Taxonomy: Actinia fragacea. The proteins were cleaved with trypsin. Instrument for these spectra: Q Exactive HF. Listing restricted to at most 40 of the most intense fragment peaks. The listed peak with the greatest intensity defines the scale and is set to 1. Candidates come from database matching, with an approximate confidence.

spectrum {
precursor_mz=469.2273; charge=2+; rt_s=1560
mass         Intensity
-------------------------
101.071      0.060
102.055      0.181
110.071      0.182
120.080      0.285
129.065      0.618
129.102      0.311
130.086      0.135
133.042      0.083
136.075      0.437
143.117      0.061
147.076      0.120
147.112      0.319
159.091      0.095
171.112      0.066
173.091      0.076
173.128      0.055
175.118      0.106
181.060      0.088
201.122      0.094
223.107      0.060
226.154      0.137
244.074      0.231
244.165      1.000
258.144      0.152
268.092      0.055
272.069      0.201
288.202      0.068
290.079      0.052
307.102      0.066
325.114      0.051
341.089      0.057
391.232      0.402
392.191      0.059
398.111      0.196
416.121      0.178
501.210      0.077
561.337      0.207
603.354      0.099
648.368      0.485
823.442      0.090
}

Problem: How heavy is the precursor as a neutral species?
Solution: 936.440 Da. Working: subtract the proton mass 1.00728 from the m/z, then multiply by 2.

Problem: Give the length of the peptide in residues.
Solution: Residues: 8.

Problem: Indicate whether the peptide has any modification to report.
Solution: Yes. Mods: carbamidomethylation on C2.

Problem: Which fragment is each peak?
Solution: 147.112 [y_1 +K], 244.165 [y_2 +P], 391.232 [y_3 +F], 561.337 [y_5 +GI], 648.368 [y_6 +S], 290.079 [b_2 +EC[Carbamidomethyl]], 129.102 [y_1-H2O], 130.086 [y_1-NH3], 226.154 [y_2-H2O], 272.069 [b_2-H2O], 416.121 [b_4-H2O], 102.055 [a_1], 143.117 [internal-GI-CO], 171.112 [internal-GI], 258.144 [internal-SGI], 120.080 [imm(F)], 133.042 [imm(C(cam))]

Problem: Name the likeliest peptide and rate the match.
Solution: EC[Carbamidomethyl]SGIFPK
Confidence in the match: firm, 99%

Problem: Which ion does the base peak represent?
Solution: m/z 244.165 = y_2; the last 2 residues (PK), charge 1+.

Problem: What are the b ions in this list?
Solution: b2.